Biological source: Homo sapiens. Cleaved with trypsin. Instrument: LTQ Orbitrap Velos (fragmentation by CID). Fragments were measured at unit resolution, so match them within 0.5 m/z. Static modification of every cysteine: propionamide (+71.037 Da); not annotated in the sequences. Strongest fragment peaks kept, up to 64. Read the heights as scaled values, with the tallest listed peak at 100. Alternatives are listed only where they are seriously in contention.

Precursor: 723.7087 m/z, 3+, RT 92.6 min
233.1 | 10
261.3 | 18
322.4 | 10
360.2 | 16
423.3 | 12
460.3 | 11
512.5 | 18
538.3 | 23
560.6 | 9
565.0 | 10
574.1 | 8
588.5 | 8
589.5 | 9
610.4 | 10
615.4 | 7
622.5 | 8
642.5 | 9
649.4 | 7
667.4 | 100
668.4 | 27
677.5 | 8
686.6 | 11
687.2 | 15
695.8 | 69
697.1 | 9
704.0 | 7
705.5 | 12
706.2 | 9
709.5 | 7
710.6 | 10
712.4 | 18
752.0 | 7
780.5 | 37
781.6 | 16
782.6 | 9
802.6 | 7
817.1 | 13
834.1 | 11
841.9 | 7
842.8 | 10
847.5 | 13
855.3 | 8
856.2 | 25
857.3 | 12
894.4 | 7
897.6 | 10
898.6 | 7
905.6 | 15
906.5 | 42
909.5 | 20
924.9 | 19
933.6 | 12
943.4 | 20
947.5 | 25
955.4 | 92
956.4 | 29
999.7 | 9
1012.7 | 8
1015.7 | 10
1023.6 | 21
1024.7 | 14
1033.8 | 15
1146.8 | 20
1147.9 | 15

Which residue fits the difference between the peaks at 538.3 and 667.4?
The spacing of 129.1 matches glutamate (E), whose residue mass is 129.0.

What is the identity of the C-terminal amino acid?
R = arginine.

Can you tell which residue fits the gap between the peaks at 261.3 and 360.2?
The spacing comes out at 98.9. That corresponds to valine (V), residue mass 99.1.

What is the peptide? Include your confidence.
FLVVEKDTTINEIEDTFR
Confidence: 99%

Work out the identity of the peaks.
ion	m/z
b_2+	261.3
y_2+	322.4
b_3+	360.2
y_3+	423.3
y_8++	512.5
y_4+	538.3
b_10++	574.1
b_5+	588.5
y_5-H2O+	649.4
y_5+	667.4
y_5+ iso1	668.4
b_12-H2O++	686.6
b_12++	695.8
b_13++	752.0
y_6+	780.5
y_6+ iso1	781.6
y_14++	856.2
y_15++	905.6
y_7+	909.5
b_16++	924.9
y_16++	955.4
y_8+	1023.6
y_8+ iso1	1024.7
b_10+	1146.8
b_10+ iso1	1147.9